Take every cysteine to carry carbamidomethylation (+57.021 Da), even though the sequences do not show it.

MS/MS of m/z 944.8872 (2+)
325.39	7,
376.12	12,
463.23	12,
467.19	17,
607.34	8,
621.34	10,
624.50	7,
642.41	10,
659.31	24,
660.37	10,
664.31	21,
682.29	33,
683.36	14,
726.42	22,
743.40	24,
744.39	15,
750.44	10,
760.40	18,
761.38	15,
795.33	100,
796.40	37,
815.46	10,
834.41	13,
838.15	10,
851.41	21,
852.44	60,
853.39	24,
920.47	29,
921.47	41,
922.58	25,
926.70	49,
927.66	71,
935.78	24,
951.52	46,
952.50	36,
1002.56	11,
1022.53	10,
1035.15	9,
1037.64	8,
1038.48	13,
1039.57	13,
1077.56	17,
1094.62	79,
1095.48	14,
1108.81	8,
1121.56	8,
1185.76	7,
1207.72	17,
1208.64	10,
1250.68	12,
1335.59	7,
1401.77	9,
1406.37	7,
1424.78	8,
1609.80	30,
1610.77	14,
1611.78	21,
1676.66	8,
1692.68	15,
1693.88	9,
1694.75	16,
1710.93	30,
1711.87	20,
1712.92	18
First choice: (+27.99)-DYCSQLGVSTENNLTC, 90%
Mods: formylation on the N-terminus
Elemental formula: C75H117N21O32S2
Share of listed intensity explained: 61%
Observed mass: 1887.760 Da
Fragment annotation:
325.39	7 <none>,
376.12	12 <none>,
463.23	12 <none>,
467.19	17 <b3>,
607.34	8 <none>,
621.34	10 <y5>,
624.50	7 <none>,
642.41	10 <none>,
659.31	24 <none>,
660.37	10 <none>,
664.31	21 <b5-H2O>,
682.29	33 <b5>,
683.36	14 <b5+i>,
726.42	22 <none>,
743.40	24 <none>,
744.39	15 <none>,
750.44	10 <y6>,
760.40	18 <none>,
761.38	15 <none>,
795.33	100 <b6>,
796.40	37 <b6+i>,
815.46	10 <none>,
834.41	13 <b7-H2O or y7-NH3>,
838.15	10 <none>,
851.41	21 <y7>,
852.44	60 <b7>,
853.39	24 <b7+i>,
920.47	29 <y8-H2O>,
921.47	41 <y8-NH3>,
922.58	25 <y8-NH3+i>,
926.70	49 <none>,
927.66	71 <none>,
935.78	24 <none>,
951.52	46 <b8>,
952.50	36 <b8+i>,
1002.56	11 <none>,
1022.53	10 <none>,
1035.15	9 <none>,
1037.64	8 <y9>,
1038.48	13 <b9>,
1039.57	13 <none>,
1077.56	17 <y10-NH3>,
1094.62	79 <y10>,
1095.48	14 <y10+i>,
1108.81	8 <none>,
1121.56	8 <b10-H2O>,
1185.76	7 <none>,
1207.72	17 <y11>,
1208.64	10 <y11+i>,
1250.68	12 <b11-H2O>,
1335.59	7 <y12>,
1401.77	9 <none>,
1406.37	7 <none>,
1424.78	8 <none>,
1609.80	30 <b14>,
1610.77	14 <b14+i>,
1611.78	21 <none>,
1676.66	8 <none>,
1692.68	15 <none>,
1693.88	9 <none>,
1694.75	16 <none>,
1710.93	30 <b15>,
1711.87	20 <b15+i>,
1712.92	18 <none>

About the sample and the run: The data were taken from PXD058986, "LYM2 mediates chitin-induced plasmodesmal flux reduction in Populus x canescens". The sample under study is from Populus tremula x Populus alba. Sample details: strain: INRA 717-1B4; material: leaf; extract: chitin bead affinity pull-down, SDS-PAGE gel slice in-gel tryptic digest. Digested with trypsin. Acquired on LTQ Orbitrap Velos. MS2 resolution: low (0.5 m/z tolerance).